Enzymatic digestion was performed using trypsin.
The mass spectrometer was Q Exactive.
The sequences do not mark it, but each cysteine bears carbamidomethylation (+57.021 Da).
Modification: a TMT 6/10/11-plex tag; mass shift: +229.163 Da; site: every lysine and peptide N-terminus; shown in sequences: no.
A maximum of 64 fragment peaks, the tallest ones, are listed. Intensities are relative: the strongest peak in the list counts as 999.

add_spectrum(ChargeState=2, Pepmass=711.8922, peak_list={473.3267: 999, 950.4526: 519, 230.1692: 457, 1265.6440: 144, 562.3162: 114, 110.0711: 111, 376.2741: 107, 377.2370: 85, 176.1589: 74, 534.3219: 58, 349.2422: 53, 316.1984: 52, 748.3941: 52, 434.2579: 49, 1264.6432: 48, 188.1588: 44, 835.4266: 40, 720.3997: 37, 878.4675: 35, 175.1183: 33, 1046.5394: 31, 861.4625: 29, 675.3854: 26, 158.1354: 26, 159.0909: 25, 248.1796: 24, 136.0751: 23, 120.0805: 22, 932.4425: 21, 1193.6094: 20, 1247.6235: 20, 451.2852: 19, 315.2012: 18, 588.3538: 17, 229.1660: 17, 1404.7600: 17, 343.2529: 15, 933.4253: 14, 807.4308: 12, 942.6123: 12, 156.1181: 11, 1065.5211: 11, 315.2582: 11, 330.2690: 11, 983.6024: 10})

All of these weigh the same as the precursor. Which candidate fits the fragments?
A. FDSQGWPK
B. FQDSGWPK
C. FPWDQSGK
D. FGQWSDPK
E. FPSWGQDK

D - FGQWSDPK. Per candidate, the matched b and y ions number 5 for A, 5 for B, 3 for C, 12 for D and 3 for E.

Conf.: high, 99%
Peak annotations: y1 376.2741 | y2 473.3267 | y3 588.3538 | y4 675.3854 | y5 861.4625 | y7 1046.5394 | b1 377.2370 | b2 434.2579 | b3 562.3162 | b4 748.3941 | b5 835.4266 | b6 950.4526 | b6-H2O 932.4425 | b6-NH3 933.4253 | a1 349.2422 | a3 534.3219 | a4 720.3997 | a5 807.4308 | imm F 120.0805 | imm W 159.0909 | intact tag 230.1692